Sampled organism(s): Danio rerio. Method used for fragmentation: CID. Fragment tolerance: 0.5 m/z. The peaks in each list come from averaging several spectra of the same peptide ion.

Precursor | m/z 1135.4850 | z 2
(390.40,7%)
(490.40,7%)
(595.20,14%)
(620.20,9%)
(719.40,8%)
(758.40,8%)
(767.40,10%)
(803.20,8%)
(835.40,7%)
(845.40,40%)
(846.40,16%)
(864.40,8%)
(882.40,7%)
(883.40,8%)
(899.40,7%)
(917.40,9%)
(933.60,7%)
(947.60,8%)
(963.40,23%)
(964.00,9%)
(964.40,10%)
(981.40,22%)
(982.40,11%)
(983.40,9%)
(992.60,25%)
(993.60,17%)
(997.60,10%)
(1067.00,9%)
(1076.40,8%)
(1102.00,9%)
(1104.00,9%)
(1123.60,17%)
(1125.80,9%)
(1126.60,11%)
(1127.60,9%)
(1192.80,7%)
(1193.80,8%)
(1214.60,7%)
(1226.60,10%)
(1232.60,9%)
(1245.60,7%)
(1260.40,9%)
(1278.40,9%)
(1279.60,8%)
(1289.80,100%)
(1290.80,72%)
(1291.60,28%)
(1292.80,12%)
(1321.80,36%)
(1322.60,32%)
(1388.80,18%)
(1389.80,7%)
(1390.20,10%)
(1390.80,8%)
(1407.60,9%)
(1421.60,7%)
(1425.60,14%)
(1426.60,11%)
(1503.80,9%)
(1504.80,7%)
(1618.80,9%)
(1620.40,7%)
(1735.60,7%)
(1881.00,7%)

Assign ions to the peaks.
{"595.20": "y5", "758.40": "y6", "845.40": "y7", "992.60": "y8", "1192.80": "y10", "1289.80": "y11", "1388.80": "y12", "1503.80": "y13", "1618.80": "y14", "1881.00": "y16", "997.60": "y17^2", "390.40": "b3", "767.40": "b6", "882.40": "b7", "981.40": "b8", "1278.40": "b11", "1425.60": "b12", "864.40": "b7-H2O", "963.40": "b8-H2O", "1407.60": "b12-H2O", "1126.60": "precursor-H2O^2", "846.40": "y7 M+1", "982.40": "b8 M+1", "993.60": "y8 M+1", "1279.60": "b11 M+1", "1290.80": "y11 M+1", "1389.80": "y12 M+1", "1426.60": "b12 M+1", "1504.80": "y13 M+1"}

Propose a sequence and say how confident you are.
M[Oxidation]EIM[Oxidation]DDDVPSLFSYGFTDR - 0.99